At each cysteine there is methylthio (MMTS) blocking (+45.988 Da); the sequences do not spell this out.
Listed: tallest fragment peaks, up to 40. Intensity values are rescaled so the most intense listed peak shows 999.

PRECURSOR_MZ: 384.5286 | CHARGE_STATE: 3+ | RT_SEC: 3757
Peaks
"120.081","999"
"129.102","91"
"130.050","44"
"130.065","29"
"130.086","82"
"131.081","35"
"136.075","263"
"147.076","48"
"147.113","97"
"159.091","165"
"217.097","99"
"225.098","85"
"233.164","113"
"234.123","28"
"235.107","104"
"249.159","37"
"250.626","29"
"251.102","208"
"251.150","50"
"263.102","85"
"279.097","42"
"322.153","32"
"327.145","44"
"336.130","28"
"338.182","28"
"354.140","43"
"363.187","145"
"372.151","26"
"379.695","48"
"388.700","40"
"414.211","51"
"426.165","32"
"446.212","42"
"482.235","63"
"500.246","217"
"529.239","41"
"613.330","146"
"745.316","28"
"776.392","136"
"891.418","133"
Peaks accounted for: {"120.081": "F immonium", "129.102": "y_1-H2O", "130.086": "y_1-NH3", "136.075": "Y immonium", "147.113": "y_1", "225.098": "int. HS", "233.164": "a_2", "235.107": "int. FD-CO", "250.626": "y_4^2", "251.102": "int. DY-CO", "251.150": "int. LH", "263.102": "int. FD", "279.097": "int. DY", "336.130": "int. HSE-H2O", "338.182": "int. LHS", "354.140": "int. HSE", "363.187": "y_3", "379.695": "y_6-H2O^2", "388.700": "y_6^2", "414.211": "int. YLH", "426.165": "int. FDY", "446.212": "y_7^2", "482.235": "y_4-H2O", "500.246": "y_4", "529.239": "int. DYLH", "613.330": "y_5", "776.392": "y_6", "891.418": "y_7"}
Best hit: LFDYLHSEK, almost certain
Mods: none
Molecular formula: C54H78N12O16
Monoisotopic mass: 1150.5659 Da
Backbone bonds with an ion: 6 of 8
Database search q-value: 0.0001
Species: Marchantia polymorpha
Measured neutral mass: 1150.564 Da
Stretches of unproven order: L1-F2, S7-E8

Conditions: Source organism: Marchantia polymorpha. The proteins had been digested by trypsin. Measured on Orbitrap Exploris 480 (HCD).